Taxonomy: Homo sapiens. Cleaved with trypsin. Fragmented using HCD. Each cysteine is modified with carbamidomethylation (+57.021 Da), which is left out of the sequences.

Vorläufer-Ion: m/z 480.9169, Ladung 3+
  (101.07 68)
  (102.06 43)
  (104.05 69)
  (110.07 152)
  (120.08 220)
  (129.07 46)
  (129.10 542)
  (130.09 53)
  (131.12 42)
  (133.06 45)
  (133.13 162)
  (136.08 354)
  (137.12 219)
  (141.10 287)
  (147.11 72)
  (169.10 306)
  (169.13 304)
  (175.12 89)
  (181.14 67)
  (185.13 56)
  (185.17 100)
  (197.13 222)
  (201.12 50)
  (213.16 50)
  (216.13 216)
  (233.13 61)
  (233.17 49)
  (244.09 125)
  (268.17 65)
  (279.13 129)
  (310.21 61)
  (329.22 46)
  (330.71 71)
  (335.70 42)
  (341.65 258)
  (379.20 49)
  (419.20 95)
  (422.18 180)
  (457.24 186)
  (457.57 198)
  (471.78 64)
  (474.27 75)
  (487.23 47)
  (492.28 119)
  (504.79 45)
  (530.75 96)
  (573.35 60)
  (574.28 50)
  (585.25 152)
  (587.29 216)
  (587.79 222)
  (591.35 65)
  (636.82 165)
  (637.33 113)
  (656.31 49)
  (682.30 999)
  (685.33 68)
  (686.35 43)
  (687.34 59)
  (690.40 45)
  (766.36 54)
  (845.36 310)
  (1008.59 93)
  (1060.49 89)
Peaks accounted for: y1+ at 175.12, y3+ at 422.18, y4+ at 585.25, y5+ at 682.30, y5++ at 341.65, y6+ at 845.36, y7++ at 487.23, y8+ at 1060.49, y8++ at 530.75, y9++ at 587.29, y10++ at 636.82, y11+++ at 457.24, b2+ at 169.10, b3+ at 268.17, a2+ at 141.10, int PV-CO at 169.13, int VL-CO at 185.17, int PV at 197.13, int LS at 201.12, int VL at 213.16, int SK at 216.13, int PVL at 310.21, int LSK at 329.22, int SKY at 379.20, int LSKY at 492.28, Y immonium at 136.08, y11+++ isotope at 457.57, y9++ isotope at 587.79
Best hit: APVLSKYPYSCR - almost certain, 99%
Modifications: only the fixed ones; Chemical formula: C65H101N17O18S; Calculated monoisotopic mass: 1439.7231 Da; Precursor mass error: +4.0 ppm; Intensity explained: 62%; Cleavages seen: 10 of 11